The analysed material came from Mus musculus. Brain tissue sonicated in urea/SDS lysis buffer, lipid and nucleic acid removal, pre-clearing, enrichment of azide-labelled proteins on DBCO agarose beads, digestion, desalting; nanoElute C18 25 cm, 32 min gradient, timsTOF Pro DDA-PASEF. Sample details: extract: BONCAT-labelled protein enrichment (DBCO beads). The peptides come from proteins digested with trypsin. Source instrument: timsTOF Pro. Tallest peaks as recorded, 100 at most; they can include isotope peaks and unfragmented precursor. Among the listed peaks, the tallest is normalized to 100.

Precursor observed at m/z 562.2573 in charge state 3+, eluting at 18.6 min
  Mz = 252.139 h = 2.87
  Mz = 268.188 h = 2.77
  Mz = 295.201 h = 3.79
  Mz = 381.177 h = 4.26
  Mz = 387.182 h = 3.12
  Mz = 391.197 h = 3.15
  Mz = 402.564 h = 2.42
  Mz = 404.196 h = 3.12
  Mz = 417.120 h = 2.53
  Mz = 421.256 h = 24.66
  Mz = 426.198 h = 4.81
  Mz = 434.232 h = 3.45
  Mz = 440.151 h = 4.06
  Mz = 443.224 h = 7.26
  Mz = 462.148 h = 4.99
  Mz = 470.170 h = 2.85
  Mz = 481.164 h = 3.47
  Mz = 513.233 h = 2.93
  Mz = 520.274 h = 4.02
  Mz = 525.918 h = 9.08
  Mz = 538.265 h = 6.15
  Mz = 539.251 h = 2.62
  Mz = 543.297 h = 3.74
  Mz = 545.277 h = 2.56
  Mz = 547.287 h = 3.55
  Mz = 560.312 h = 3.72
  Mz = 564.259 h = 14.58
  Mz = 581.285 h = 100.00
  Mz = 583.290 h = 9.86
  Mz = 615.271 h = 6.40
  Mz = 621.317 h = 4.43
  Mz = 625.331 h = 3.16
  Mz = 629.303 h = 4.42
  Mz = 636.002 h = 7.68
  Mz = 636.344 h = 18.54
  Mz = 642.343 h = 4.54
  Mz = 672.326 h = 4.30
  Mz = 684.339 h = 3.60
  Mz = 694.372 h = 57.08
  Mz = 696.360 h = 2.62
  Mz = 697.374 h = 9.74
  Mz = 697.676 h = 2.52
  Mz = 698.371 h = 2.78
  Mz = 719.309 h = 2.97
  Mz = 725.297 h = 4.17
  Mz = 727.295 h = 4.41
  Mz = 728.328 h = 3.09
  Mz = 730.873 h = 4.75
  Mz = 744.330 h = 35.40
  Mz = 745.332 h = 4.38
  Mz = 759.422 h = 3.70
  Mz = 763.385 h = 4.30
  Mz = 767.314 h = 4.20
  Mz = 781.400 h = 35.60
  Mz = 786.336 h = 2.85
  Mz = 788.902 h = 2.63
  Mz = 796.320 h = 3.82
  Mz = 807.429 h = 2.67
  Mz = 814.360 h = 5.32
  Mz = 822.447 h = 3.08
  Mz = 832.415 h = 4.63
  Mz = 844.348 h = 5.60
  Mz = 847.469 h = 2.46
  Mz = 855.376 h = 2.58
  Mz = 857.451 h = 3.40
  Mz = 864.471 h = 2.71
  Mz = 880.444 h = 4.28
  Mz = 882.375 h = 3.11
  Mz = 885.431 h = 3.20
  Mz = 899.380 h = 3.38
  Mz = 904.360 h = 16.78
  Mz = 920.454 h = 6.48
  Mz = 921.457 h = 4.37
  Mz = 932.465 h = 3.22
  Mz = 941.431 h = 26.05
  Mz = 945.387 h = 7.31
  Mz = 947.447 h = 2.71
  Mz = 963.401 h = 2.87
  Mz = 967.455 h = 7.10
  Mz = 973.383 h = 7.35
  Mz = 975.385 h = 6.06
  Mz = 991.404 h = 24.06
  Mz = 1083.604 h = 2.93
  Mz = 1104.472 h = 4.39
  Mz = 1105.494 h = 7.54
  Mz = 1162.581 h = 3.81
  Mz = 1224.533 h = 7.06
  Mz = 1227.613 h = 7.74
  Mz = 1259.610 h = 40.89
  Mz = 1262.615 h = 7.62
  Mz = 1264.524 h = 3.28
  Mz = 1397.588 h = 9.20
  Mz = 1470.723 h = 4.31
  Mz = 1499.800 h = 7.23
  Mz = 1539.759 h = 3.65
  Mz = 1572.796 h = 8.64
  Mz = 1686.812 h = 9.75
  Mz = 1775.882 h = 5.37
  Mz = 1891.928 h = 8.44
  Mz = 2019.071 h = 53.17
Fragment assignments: 581.285 [y4], 694.372 [y5], 781.400 [y6], 744.330 [b6], 941.431 [y7], 421.256 [y3], 904.360 [b7], 564.259 [y4-NH3], 973.383 [b8-H2O], 443.224 [b4], 1224.533 [y9-H2O], 426.198 [b4-NH3], 629.303 [b5], 1104.472 [b9], 745.332 [b6 M+1], 763.385 [y6-H2O]
Rank 1: KEGQWDC(+57.02)SLC(+57.02)FVR
Match probability: 99%
Error: +0.2 ppm
Explained intensity: 42%
Backbone bonds with an ion: 7 of 12
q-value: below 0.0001
Taxon: Mus musculus
Measured neutral mass: 1683.750 Da
Residues whose order the peaks leave open: K1-Q4, F11-R13